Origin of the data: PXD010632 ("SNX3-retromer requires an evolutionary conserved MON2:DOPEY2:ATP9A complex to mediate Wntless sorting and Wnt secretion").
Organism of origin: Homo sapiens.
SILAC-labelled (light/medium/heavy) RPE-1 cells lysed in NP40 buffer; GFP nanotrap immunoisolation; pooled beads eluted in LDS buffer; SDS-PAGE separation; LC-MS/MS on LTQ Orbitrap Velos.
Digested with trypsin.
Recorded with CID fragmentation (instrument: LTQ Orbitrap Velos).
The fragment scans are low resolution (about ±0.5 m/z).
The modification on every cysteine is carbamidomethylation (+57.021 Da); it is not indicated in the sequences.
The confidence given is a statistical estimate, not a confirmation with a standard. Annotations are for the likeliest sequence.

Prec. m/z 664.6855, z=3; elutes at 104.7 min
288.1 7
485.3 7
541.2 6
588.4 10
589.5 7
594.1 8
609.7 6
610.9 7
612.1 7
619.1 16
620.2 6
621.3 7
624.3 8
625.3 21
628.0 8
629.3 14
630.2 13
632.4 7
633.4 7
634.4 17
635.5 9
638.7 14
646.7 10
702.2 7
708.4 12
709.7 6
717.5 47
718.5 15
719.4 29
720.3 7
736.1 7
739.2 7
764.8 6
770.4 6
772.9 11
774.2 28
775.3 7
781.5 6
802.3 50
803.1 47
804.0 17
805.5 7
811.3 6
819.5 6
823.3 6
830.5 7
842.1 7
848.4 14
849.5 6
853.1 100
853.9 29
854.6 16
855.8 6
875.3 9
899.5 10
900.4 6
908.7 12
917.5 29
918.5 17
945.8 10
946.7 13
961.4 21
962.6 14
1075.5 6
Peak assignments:
  719.4 y7
  848.4 y8 +E
  961.4 y9 +L
  588.4 y11²⁺ +TI
  717.5 y13²⁺ +EE
  774.2 y14²⁺ +I
  802.3 y15²⁺ +G
  853.1 y16²⁺ +T
  917.5 y17²⁺ +E
  945.8 y18²⁺ +G
  288.1 b3 +TGE
  819.5 b16²⁺
  830.5 y8-H2O
  708.4 y13-H2O²⁺
  908.7 y17-H2O²⁺
  541.2 b6-H2O
  720.3 y7 iso1
  849.5 y8 iso1
  962.6 y9 iso1
Top candidate: TGETGIEETILEGHLGVTK(+8.01) 0.99
Modified residues: a heavy SILAC label on K19
Molecular formula: C79[13C]6H142N20[15N]2O32
Mass error: +2.2 ppm
Neutral mass: 1991.035 Da